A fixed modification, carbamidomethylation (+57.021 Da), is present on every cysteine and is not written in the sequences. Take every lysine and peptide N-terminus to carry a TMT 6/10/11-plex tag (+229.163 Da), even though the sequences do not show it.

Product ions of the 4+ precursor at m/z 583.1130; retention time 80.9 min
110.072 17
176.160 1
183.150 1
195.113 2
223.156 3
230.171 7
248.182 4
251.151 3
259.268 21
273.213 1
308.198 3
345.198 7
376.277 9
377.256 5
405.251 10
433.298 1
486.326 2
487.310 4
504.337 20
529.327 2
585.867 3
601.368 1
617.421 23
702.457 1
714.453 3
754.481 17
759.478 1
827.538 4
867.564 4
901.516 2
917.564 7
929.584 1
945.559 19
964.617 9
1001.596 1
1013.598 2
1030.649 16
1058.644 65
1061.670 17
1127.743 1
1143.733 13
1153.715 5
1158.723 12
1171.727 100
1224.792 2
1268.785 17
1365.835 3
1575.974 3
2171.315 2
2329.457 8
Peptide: N(deam)KGWLIPPPLHLQK
Certainty: 0.99
Other candidates: -
PTMs: deamidation on N1; Molecular formula: C103[13C]12H184N23[15N]3O24; Explained intensity: 89%; Bond coverage: 13 of 13; Precursor neutral mass: 2328.423 Da; Stretches of unproven order: none
Fragment assignments:
| m/z | ion |
|---|---|
| 110.072 | imm. H |
| 195.113 | int PP |
| 223.156 | int LH-CO |
| 230.171 | whole tag |
| 251.151 | int LH |
| 308.198 | int IPP |
| 345.198 | b1 |
| 376.277 | y1 |
| 405.251 | int IPPP |
| 486.326 | y2-H2O |
| 487.310 | y2-NH3 |
| 504.337 | y2 |
| 601.368 | int KGW |
| 617.421 | y3 |
| 702.457 | b2 |
| 714.453 | int KGWL |
| 754.481 | y4 |
| 759.478 | b3 |
| 867.564 | y5 |
| 917.564 | a4 |
| 945.559 | b4 |
| 964.617 | y6 |
| 1030.649 | a5 |
| 1058.644 | b5 |
| 1061.670 | y7 |
| 1143.733 | a6 |
| 1153.715 | b6-H2O |
| 1158.723 | y8 |
| 1171.727 | b6 |
| 1268.785 | b7 |
| 1365.835 | b8 |
| 1575.974 | b10 |
| 2329.457 | prec |

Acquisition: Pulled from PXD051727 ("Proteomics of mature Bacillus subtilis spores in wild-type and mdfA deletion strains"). The sample derives from Bacillus subtilis PY79. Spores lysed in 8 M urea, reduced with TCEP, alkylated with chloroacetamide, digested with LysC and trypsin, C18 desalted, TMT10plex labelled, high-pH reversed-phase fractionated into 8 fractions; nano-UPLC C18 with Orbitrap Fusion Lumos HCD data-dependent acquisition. Sample conditions: strain: PY79; material: mature spores; extract: high pH reversed-phase peptide fraction; fraction: 8. Peptides were produced with trypsin as the protease.